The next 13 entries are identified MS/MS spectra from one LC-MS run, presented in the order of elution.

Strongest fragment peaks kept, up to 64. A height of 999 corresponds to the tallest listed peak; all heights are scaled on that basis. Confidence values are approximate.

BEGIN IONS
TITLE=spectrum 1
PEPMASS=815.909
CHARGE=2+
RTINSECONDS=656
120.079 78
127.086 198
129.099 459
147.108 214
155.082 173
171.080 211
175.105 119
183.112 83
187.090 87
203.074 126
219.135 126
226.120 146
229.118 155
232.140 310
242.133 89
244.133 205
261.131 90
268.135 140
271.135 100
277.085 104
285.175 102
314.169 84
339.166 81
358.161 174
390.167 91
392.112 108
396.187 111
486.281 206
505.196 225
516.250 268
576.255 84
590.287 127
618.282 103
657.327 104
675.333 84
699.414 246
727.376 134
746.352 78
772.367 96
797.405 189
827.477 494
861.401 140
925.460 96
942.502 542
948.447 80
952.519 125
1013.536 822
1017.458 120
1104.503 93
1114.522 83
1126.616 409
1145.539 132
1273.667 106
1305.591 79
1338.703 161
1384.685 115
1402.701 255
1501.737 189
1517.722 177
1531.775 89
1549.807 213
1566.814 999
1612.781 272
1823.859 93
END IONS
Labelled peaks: 699.414 is y6, 827.477 is y7 +Q, 942.502 is y8 +D, 1013.536 is y9 +A, 1126.616 is y10 +L, 1273.667 is y11 +M(+15.99), 1402.701 is y12 +E, 1517.722 is y13 +D, 229.118 is b2 +LD, 358.161 is b3 +E, 505.196 is b4 +M(+15.99), 618.282 is b5 +L, 1145.539 is b10, 1338.703 is y12-CH4SO, 1384.685 is y12-H2O, 590.287 is a5, 390.167 is int EM(+15.99)L, 392.112 is int DEM(+15.99)
Likeliest peptide: LDEM(+15.99)LADQGRPLEK
Estimated probability: 0.99
Also possible: none close
Bond coverage: 9 of 13

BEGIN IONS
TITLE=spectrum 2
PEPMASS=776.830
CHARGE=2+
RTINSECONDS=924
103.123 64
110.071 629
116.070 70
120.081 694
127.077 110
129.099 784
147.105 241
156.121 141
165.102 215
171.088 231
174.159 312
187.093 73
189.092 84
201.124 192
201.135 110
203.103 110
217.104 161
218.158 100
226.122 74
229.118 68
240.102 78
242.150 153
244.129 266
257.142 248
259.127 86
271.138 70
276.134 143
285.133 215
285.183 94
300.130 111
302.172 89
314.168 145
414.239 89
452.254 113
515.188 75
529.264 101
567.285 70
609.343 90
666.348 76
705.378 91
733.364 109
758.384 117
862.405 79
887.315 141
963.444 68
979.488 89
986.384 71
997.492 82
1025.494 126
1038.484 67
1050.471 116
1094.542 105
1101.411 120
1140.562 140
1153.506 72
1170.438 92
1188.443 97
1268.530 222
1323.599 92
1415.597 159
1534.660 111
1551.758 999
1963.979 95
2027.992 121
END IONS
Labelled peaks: 452.254 is y4, 666.348 is y6 +VD, 1038.484 is y9 +QED, 1153.506 is y10 +D, 1268.530 is y11 +D, 1415.597 is y12 +F, 285.133 is b2 +HF, 515.188 is b4 +DD, 887.315 is b7 +QED, 986.384 is b8 +V, 1101.411 is b9 +D, 1188.443 is b10 +S, 201.124 is y2-NH3, 1170.438 is b10-H2O, 257.142 is a2, 110.071 is immonium H, 120.081 is immonium F
Likeliest peptide: HFDDQEDVDSFAK
Estimated probability: 0.99
Also possible: none close
Bond coverage: 8 of 12

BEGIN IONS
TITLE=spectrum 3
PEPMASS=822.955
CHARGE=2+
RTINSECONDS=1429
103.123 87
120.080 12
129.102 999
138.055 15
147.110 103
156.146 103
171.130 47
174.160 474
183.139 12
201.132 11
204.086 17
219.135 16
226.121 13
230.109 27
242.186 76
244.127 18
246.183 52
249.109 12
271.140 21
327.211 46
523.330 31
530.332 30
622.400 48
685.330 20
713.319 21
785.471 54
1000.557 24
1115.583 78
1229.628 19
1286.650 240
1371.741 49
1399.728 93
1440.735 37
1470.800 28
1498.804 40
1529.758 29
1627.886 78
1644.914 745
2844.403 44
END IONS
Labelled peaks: 246.183 is y2 +VK, 530.332 is y5 +NGL, 523.330 is b5, 622.400 is b6 +V, 785.471 is b7 +Y, 1000.557 is b9 +SQ, 1115.583 is b10 +D, 1229.628 is b11 +N, 1286.650 is b12 +G, 1399.728 is b13 +L, 1498.804 is b14 +V, 129.102 is y1-H2O, 1470.800 is y14-H2O, 1371.741 is a13, 1644.914 is p
Likeliest peptide: RGPLVVYSQDNGLVK
Estimated probability: 0.99
Also possible: none close
Bond coverage: 9 of 14

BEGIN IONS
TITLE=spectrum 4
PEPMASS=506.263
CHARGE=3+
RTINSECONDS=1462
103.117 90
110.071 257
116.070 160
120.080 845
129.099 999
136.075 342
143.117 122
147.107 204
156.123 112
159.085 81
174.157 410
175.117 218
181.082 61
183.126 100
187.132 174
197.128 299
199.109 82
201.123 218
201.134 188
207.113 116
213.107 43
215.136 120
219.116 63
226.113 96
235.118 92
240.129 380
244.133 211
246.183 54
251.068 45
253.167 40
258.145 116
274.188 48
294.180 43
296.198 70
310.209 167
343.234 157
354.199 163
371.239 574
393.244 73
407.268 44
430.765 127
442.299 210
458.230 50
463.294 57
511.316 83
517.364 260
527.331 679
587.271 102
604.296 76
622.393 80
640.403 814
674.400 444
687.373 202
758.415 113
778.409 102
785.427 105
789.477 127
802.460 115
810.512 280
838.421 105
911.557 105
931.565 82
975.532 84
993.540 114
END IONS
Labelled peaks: 175.117 is y1 +R, 274.188 is y2 +V, 371.239 is y3 +P, 527.331 is y5 +GV, 674.400 is y6 +F, 802.460 is y7 +Q, 215.136 is b2 +LT, 458.230 is b4 +EN, 587.271 is b5 +E, 785.427 is y7-NH3, 197.128 is b2-H2O, 296.198 is int VPV, 120.080 is immonium F
Likeliest peptide: LTENEQQFGVPVR
Estimated probability: 0.99
Also possible: none close
Bond coverage: 9 of 12

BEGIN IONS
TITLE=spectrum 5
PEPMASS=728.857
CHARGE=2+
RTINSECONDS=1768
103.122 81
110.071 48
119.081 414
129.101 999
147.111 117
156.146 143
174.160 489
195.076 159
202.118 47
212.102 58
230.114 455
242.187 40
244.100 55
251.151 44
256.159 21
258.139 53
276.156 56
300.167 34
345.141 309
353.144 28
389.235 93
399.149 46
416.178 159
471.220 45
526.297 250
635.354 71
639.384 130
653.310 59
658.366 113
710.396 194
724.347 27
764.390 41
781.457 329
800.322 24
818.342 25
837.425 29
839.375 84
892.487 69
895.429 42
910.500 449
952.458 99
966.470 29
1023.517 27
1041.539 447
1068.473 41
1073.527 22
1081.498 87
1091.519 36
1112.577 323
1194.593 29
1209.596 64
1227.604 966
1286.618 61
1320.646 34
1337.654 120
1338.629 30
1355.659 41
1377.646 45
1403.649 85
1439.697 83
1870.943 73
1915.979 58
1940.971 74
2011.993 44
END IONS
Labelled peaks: 147.111 is y1 +K, 276.156 is y2 +E, 389.235 is y3 +L, 526.297 is y4 +H, 639.384 is y5 +L, 781.457 is y7 +AA, 910.500 is y8 +E, 1041.539 is y9 +M, 1112.577 is y10 +A, 1227.604 is y11 +D, 1355.659 is y12 +Q, 230.114 is b2 +TQ, 345.141 is b3 +D, 416.178 is b4 +A, 818.342 is b8, 1068.473 is b10 +LH, 129.101 is y1-H2O, 892.487 is y8-H2O, 1209.596 is y11-H2O, 1337.654 is y12-H2O, 1338.629 is y12-NH3, 212.102 is b2-H2O, 399.149 is b4-NH3, 800.322 is b8-H2O, 202.118 is a2, 251.151 is int LH, 110.071 is immonium H
Likeliest peptide: TQDAMEAALHLEK
Estimated probability: 0.99
Also possible: none close
Bond coverage: 11 of 12

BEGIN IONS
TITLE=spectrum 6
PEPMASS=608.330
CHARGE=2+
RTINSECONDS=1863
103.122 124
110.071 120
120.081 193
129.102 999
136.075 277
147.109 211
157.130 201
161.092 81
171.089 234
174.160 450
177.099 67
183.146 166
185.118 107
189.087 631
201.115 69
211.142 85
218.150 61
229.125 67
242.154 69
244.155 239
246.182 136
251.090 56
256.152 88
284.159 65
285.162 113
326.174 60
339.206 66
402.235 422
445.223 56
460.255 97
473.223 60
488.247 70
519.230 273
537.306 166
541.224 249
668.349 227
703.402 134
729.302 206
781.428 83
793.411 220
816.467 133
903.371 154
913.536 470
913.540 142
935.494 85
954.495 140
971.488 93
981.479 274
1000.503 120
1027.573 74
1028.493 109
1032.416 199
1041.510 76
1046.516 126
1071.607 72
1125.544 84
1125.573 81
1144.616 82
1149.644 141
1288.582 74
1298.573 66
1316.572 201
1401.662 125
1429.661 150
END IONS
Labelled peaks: 246.182 is y2 +VK, 703.402 is y6, 816.467 is y7 +L, 913.536 is y8 +P, 1027.573 is y9 +N, 189.087 is b2 +TS, 129.102 is y1-H2O, 161.092 is a2
Likeliest peptide: TSNPLQTIDVK
Estimated probability: 0.99
Also possible: none close
Bond coverage: 5 of 10

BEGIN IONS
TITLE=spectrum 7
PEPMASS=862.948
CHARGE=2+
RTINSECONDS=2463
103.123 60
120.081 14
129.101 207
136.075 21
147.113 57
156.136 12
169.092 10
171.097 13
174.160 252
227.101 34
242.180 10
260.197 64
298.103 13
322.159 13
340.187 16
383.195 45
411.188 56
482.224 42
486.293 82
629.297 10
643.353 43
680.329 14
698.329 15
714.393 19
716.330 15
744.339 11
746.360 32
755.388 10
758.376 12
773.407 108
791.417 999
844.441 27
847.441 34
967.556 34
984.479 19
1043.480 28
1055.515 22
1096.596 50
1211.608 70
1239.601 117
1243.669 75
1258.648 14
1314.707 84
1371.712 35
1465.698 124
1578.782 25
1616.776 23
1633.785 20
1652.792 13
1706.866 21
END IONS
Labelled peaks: 147.113 is y1 +K, 260.197 is y2 +I, 486.293 is y4 +PE, 967.556 is y8, 1096.596 is y9 +E, 1243.669 is y10 +F, 1314.707 is y11 +A, 714.393 is y12^2 +I, 298.103 is b3 +(-17.03)-QGE, 411.188 is b4 +I, 482.224 is b5 +A, 629.297 is b6 +F, 1043.480 is b9 +EER, 1239.601 is b11 +PV, 1465.698 is b13 +PE, 1578.782 is b14 +I, 129.101 is y1-H2O, 383.195 is a4, 1211.608 is a11, 340.187 is int PEI, 120.081 is immonium F
Likeliest peptide: (-17.03)-QGEIAFEERPVPEIK
Estimated probability: 0.99
Also possible: none close
Bond coverage: 9 of 14

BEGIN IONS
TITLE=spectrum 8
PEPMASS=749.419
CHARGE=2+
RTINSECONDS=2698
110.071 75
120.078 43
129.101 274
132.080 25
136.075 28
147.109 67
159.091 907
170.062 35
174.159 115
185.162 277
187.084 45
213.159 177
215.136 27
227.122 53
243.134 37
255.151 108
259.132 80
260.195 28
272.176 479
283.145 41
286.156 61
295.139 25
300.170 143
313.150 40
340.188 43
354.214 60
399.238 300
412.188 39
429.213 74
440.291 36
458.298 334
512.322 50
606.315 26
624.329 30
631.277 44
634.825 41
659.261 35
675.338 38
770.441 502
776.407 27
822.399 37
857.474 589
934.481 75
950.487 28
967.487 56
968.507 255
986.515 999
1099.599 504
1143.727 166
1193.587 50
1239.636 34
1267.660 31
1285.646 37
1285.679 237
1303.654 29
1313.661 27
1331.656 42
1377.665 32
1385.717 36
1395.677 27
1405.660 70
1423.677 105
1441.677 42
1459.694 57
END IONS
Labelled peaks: 260.195 is y2 +LK, 458.298 is y4 +PT, 770.441 is y7 +PTN, 857.474 is y8 +S, 986.515 is y9 +E, 1099.599 is y10 +I, 1285.679 is y11 +W, 213.159 is b2 +LV, 399.238 is b3 +W, 512.322 is b4 +I, 129.101 is y1-H2O, 440.291 is y4-H2O, 968.507 is y9-H2O, 1267.660 is y11-H2O, 634.825 is y11-NH3^2, 185.162 is a2, 243.134 is int IE, 272.176 is int WI-CO, 286.156 is int VW, 295.139 is int PTN-H2O, 300.170 is int WI, 313.150 is int PTN, 429.213 is int WIE, 159.091 is immonium W
Likeliest peptide: LVWIESPTNPTLK
Estimated probability: 0.99
Also possible: none close
Bond coverage: 7 of 12

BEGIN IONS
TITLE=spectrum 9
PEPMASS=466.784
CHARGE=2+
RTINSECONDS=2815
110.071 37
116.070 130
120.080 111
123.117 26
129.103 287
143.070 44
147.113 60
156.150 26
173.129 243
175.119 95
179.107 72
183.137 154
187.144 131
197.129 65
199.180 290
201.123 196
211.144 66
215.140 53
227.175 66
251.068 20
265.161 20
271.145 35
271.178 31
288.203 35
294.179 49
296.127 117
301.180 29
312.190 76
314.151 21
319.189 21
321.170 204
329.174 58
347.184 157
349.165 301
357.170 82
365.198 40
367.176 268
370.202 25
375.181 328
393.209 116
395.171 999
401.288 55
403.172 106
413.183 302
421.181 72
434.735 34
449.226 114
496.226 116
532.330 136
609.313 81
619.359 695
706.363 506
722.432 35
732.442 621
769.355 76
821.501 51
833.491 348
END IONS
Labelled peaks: 175.119 is y1 +R, 288.203 is y2 +L, 401.288 is y3 +L, 532.330 is y4 +M, 619.359 is y5 +S, 732.442 is y6 +I, 833.491 is y7 +T, 201.123 is b2 +VT, 271.178 is y2-NH3, 301.180 is y5-H2O^2, 173.129 is a2
Likeliest peptide: VTISMLLR
Estimated probability: 0.95
Also possible: none close
Bond coverage: 7 of 7

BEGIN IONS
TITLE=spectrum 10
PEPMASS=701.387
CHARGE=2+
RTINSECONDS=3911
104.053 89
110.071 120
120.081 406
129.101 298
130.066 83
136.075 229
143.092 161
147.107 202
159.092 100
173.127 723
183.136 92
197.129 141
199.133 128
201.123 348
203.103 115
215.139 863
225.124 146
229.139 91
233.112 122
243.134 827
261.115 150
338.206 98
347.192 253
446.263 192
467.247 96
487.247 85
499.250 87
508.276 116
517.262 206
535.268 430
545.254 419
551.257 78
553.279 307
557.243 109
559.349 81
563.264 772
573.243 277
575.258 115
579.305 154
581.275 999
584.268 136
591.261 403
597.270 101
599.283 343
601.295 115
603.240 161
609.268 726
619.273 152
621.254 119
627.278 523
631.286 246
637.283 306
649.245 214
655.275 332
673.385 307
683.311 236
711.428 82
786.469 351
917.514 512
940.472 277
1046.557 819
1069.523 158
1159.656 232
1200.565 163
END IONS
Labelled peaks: 347.192 is y3 +AEK, 446.263 is y4 +V, 559.349 is y5 +L, 673.385 is y6 +N, 786.469 is y7 +L, 917.514 is y8 +M, 1046.557 is y9 +E, 1159.656 is y10 +I, 243.134 is b2 +EL, 129.101 is y1-H2O, 225.124 is b2-H2O, 338.206 is b3-H2O, 467.247 is b4-H2O, 215.139 is a2, 104.053 is immonium M
Likeliest peptide: ELIEMLNLVAEK
Estimated probability: 0.90
Also possible: EIIEMLNLVAEK - 0.05
Bond coverage: 8 of 11

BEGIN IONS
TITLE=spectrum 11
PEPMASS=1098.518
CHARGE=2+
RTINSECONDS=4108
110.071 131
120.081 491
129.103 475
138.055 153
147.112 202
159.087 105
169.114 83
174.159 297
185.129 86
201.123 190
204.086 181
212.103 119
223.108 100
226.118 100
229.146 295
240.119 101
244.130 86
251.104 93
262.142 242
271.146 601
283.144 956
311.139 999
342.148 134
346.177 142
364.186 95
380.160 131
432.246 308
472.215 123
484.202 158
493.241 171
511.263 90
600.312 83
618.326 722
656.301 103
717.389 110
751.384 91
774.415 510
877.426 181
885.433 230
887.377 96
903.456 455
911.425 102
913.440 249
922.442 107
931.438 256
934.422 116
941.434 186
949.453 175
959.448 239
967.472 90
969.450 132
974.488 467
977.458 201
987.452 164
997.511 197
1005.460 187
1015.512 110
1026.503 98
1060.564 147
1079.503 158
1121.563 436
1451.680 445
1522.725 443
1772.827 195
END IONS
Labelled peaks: 147.112 is y1 +K, 262.142 is y2 +D, 432.246 is y4 +GI, 618.326 is y5 +W, 717.389 is y6 +V, 774.415 is y7 +G, 903.456 is y8 +E, 974.488 is y9 +A, 1121.563 is y10 +F, 1451.680 is y13 +DNT, 1522.725 is y14 +A, 1772.827 is y16 +SY, 311.139 is b2 +FY, 511.263 is b4 +IS, 129.103 is y1-H2O, 244.130 is y2-H2O, 600.312 is y5-H2O, 885.433 is y8-H2O, 493.241 is b4-H2O, 656.301 is b5-H2O, 283.144 is a2, 201.123 is int IS, 223.108 is int SY-CO, 251.104 is int SY, 346.177 is int YIS-H2O, 364.186 is int YIS, 120.081 is immonium F
Likeliest peptide: FYISYADNTFAEGVWGIDK
Estimated probability: 0.99
Also possible: none close
Bond coverage: 14 of 18

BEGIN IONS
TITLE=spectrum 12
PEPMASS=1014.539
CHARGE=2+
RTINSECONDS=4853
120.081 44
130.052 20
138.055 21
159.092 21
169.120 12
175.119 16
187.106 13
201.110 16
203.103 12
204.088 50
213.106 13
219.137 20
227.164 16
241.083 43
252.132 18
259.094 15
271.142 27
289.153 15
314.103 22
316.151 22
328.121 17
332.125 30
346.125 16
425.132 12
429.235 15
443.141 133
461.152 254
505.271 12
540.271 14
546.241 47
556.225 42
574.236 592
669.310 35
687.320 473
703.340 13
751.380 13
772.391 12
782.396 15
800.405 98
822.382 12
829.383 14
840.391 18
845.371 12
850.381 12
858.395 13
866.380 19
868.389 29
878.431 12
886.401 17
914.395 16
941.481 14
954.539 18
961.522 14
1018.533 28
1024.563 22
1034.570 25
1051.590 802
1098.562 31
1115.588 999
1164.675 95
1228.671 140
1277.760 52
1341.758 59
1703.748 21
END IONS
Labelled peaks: 175.119 is y1 +R, 505.271 is y5, 751.380 is y7 +M(+15.99)V, 961.522 is y9 +PI, 1018.533 is y10 +G, 1115.588 is y11 +P, 1228.671 is y12 +I, 1341.758 is y13 +L, 130.052 is b1 +(+42.01)-S, 259.094 is b2 +E, 346.125 is b3 +S, 461.152 is b4 +D, 574.236 is b5 +L, 687.320 is b6 +L, 800.405 is b7 +L, 954.539 is y10-CH4SO, 1051.590 is y11-CH4SO, 1098.562 is y11-NH3, 1164.675 is y12-CH4SO, 1277.760 is y13-CH4SO, 241.083 is b2-H2O, 443.141 is b4-H2O, 556.225 is b5-H2O, 669.310 is b6-H2O, 782.396 is b7-H2O, 546.241 is a5, 187.106 is int VS, 252.132 is int PGP, 316.151 is int SDL, 429.235 is int SDLL
Likeliest peptide: (+42.01)-SESDLLLIPGPIM(+15.99)VSSGVR
Estimated probability: 0.99
Also possible: none close
Bond coverage: 13 of 18

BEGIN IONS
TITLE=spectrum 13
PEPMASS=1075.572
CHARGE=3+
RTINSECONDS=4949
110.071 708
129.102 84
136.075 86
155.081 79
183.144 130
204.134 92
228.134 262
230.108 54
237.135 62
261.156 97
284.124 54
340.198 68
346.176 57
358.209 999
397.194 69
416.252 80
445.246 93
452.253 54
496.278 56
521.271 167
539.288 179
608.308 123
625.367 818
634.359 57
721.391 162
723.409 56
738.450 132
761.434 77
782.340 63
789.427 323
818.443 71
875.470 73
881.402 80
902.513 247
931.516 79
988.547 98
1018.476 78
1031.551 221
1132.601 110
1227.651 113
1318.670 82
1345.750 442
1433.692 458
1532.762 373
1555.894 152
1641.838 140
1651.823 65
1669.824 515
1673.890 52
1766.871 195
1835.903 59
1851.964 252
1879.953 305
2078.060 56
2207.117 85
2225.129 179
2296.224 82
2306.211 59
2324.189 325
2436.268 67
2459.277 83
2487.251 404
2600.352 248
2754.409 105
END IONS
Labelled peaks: 204.134 is y2 +GK, 261.156 is y3 +G, 358.209 is y4 +P, 625.367 is y7 +PGL, 738.450 is y8 +L, 1345.750 is y13, 1555.894 is y15 +PI, 2436.268 is y23, 452.253 is b4, 539.288 is b5 +S, 789.427 is b7 +LH, 902.513 is b8 +L, 1031.551 is b9 +E, 1132.601 is b10 +T, 1318.670 is b12 +GE, 1433.692 is b13 +D, 1532.762 is b14 +V, 1669.824 is b15 +H, 1766.871 is b16 +P, 1879.953 is b17 +I, 2078.060 is b19 +PT, 2225.129 is b20 +F, 2324.189 is b21 +V, 2487.251 is b22 +Y, 2600.352 is b23 +L, 2754.409 is b25 +PG, 129.102 is y1-H2O, 340.198 is y4-H2O, 521.271 is b5-H2O, 634.359 is b6-H2O, 1651.823 is b15-H2O, 2207.117 is b20-H2O, 2306.211 is b21-H2O, 761.434 is a7, 1851.964 is a17, 2459.277 is a22, 155.081 is int PG, 228.134 is int LN, 237.135 is int VH, 346.176 is int PTF, 445.246 is int PTFV, 608.308 is int PTFVY, 721.391 is int PTFVYL, 110.071 is immonium H, 136.075 is immonium Y
Likeliest peptide: (-17.03)-QLLNSLHLETGEDVHPIPTFVYLPGLPGGK
Estimated probability: 0.99
Also possible: none close
Bond coverage: 21 of 29

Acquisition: Proteins were subjected to digestion with trypsin.